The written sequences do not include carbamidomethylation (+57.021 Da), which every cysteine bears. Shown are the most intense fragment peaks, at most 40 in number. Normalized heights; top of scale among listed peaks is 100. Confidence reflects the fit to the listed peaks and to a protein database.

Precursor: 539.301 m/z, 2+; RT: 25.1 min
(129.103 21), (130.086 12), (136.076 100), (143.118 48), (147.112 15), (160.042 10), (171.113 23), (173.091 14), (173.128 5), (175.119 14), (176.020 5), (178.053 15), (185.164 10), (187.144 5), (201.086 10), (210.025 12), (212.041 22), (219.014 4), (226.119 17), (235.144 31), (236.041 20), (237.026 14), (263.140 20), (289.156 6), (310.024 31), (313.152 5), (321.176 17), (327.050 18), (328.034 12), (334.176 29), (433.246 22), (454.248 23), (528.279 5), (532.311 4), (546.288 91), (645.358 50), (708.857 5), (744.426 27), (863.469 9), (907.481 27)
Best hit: GIYVVPQSSK
Assignment confidence: 0.99
Elemental formula: C49H80N12O15 | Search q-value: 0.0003 | Protein: Uncharacterized protein (DDB_G0272586, Q556K5) | Protein's organism: Dictyostelium discoideum | Neutral mass: 1076.587 Da | Order not shown by the fragments: G1-I2, P6-Q7
Identified fragments:
129.103 → y1-H2O
130.086 → y1-NH3
136.076 → imm Y
143.118 → a2
147.112 → y1
171.113 → b2
226.119 → int. PQ
235.144 → int. YV-CO
263.140 → int. YV
313.152 → int. PQS
321.176 → y3
334.176 → b3
433.246 → b4
454.248 → y8++
528.279 → y5-H2O
532.311 → b5
546.288 → y5
645.358 → y6
744.426 → y7
907.481 → y8

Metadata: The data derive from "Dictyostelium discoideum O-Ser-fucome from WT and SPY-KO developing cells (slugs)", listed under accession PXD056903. Taxonomy: Dictyostelium discoideum. Recorded for this sample: strain: AX3; genotype: wild type; treatment: immunoprecipitation with anti-O-Ser-fucose antibody; extract: anti-FOS immunoprecipitate. Cleaved with trypsin. Instrument: Q Exactive Plus (fragmentation by HCD).